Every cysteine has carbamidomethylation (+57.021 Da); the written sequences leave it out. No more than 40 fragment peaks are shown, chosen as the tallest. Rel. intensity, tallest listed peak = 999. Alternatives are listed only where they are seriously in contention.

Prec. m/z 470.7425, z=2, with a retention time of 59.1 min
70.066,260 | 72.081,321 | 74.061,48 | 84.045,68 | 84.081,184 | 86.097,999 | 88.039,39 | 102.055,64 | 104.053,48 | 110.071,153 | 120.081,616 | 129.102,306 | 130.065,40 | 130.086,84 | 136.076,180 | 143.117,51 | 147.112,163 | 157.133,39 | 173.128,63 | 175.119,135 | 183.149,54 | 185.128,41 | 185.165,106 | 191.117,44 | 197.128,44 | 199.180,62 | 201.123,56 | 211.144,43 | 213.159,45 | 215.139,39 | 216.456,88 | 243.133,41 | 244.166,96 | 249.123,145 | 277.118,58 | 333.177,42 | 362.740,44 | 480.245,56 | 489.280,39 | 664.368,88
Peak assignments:
- 147.112: y1
- 333.177: y3
- 480.245: y4
- 664.368: y6
- 277.118: b2
- 129.102: y1-H2O
- 130.086: y1-NH3
- 249.123: a2
- 157.133: internal AL-CO
- 185.128: internal AL
- 84.045: immonium E-H2O
- 84.081: immonium K-NH3
- 86.097: immonium L/I
- 102.055: immonium E
- 120.081: immonium F
Call: FEALFGEK
Confidence: 0.99
Formula: C45H65N9O13; Error: +0.3 ppm; Explained intensity: 58%; Cleavages seen: 4 of 7; Order not fixed by the main ion series: F1-E2, A3-L4, G6-E7

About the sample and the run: Protease: trypsin. Fragment spectra were generated by HCD and measured on Q Exactive HF-X.